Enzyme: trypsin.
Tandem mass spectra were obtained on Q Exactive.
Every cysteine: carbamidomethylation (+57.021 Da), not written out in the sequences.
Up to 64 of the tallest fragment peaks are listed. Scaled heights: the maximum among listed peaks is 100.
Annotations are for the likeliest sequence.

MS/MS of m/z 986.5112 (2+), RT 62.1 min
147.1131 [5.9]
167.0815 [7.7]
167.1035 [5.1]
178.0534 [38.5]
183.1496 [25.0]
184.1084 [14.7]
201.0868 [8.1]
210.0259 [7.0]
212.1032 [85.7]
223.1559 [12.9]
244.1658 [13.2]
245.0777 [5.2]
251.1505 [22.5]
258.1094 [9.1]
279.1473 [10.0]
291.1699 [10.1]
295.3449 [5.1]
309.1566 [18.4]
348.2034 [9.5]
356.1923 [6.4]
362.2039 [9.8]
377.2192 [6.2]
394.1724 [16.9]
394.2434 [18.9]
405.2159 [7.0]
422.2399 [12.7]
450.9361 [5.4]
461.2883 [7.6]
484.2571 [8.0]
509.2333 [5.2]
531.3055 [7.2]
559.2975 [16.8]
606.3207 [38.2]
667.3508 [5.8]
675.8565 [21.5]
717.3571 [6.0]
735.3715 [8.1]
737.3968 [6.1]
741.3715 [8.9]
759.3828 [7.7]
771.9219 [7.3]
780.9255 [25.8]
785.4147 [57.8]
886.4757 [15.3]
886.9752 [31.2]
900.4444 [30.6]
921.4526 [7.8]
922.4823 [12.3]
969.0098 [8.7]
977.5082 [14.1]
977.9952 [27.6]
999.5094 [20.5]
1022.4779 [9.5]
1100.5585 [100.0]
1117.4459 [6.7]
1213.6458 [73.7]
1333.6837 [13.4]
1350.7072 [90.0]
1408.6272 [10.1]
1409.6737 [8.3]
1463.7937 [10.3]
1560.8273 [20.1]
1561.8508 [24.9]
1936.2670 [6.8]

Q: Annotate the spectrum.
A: 184.11: internal-PN-CO; 201.09: b2; 212.10: internal-PN; 223.16: internal-IH-CO; 251.15: internal-IH; 309.16: internal-PNP; 348.20: internal-PIH; 356.19: y3; 394.17: b4-H2O; 422.24: internal-PNPI; 461.29: internal-PIHL; 484.26: y4; 509.23: b5; 559.30: internal-PNPIH; 667.35: y6-NH3; 675.86: y12^2+; 741.37: b7-H2O; 759.38: b7; 771.92: y14-H2O^2+; 780.93: y14^2+; 785.41: y7; 886.48: y16^2+; 886.98: y16^2+ 13C; 900.44: y8; 977.51: prec-H2O^2+; 978.00: prec-NH3^2+; 999.51: y9; 1100.56: y10; 1213.65: y11; 1333.68: y12-NH3; 1350.71: y12; 1463.79: y13; 1560.83: y14

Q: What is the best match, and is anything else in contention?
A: EAPNPIHLTVDTSLQNGR(+10) (99%)

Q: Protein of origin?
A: Eukaryotic translation initiation factor 3 subunit F (EIF3F, O00303), residues 193 to 210.

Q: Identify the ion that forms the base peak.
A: m/z 1100.5585, ion y10, the last 10 residues (TVDTSLQNGR), charge 1+.

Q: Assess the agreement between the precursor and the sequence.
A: The m/z should be 986.5097 in theory, so the error is +1.5 ppm.